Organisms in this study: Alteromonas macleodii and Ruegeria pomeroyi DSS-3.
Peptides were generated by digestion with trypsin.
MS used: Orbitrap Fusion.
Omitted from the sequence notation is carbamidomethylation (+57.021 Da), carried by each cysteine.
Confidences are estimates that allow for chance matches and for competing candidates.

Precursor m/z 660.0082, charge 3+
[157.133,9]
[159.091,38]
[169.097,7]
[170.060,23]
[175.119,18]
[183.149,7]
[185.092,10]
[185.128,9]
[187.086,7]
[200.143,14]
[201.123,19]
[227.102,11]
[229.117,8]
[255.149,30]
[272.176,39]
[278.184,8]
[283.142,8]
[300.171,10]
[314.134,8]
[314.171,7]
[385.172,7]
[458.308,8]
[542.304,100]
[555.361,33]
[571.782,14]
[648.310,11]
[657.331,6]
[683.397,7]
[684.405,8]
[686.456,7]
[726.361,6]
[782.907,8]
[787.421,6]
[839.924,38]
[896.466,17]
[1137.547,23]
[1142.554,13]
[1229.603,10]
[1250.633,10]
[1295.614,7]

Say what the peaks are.
175.119: y1 +R; 542.304: y6; 657.331: y7 +D; 1295.614: y13; 648.310: y13^2; 726.361: y14^2 +R; 782.907: y15^2 +L; 839.924: y16^2 +N; 896.466: y17^2 +L; 300.171: b2 +WL; 683.397: b5 +NLR; 272.176: a2; 169.097: PA internal; 159.091: immonium W

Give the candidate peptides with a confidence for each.
WLNLRPPQMNADPAAGAR
Match confidence: almost certain, 99%
Next best: none
Apparently also in the isolation window: LAELTKDSEIEKPELTGVEPAVLR (4+, m/z 660.11): 185.128: b2; 314.171: b3; 458.308: y4; 555.361: y5; 684.405: y6